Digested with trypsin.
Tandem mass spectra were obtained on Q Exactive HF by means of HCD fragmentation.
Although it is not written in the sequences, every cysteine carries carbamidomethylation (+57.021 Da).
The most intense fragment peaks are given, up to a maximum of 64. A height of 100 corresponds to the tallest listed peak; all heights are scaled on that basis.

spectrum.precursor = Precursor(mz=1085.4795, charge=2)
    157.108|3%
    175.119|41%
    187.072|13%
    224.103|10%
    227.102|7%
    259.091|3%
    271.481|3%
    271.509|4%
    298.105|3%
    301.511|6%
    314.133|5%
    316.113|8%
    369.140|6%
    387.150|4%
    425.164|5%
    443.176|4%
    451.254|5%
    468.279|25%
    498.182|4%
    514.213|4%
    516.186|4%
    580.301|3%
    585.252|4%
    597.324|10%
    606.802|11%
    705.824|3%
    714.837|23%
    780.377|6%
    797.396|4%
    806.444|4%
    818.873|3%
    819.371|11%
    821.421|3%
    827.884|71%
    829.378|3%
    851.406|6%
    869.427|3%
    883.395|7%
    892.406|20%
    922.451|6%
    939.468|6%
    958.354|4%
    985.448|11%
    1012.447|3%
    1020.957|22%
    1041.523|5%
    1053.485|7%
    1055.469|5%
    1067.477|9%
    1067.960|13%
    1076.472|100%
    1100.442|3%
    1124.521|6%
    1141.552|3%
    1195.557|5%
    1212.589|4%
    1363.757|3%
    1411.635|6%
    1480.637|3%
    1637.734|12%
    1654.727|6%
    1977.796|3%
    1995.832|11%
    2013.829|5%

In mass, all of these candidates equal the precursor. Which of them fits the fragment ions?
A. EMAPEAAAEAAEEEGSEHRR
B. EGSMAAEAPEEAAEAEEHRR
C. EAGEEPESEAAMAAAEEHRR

Candidate C: EAGEEPESEAAMAAAEEHRR.

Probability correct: 99%
Labelled peaks: {"1076.472": "p-H2O++", "827.884": "y15++", "175.119": "y1", "468.279": "y3", "714.837": "y13++", "1020.957": "y19++", "892.406": "y16++", "187.072": "internal GE", "1637.734": "y15-NH3", "606.802": "y11++", "1995.832": "b19", "819.371": "y15-NH3++", "985.448": "y18++", "597.324": "y4", "316.113": "internal GEE", "1053.485": "y9-NH3", "227.102": "internal EP", "883.395": "y16-H2O++", "851.406": "y7-NH3", "1124.521": "y10-NH3", "780.377": "y6-NH3", "369.140": "b4-H2O", "1411.635": "y13-NH3", "922.451": "y8-NH3", "939.468": "y8", "451.254": "y3-NH3", "1195.557": "y11-NH3", "314.133": "internal PES", "1212.589": "y11", "387.150": "b4", "443.176": "internal EPES", "498.182": "b5-H2O", "797.396": "y6", "958.354": "b9", "585.252": "internal PESEAA", "514.213": "internal PESEA", "818.873": "y15-H2O++", "705.824": "y13-H2O++", "259.091": "internal EE", "1012.447": "y19-NH3++", "1141.552": "y10", "580.301": "y4-NH3", "1100.442": "b11", "298.105": "internal GEE-H2O", "157.108": "y1-H2O"}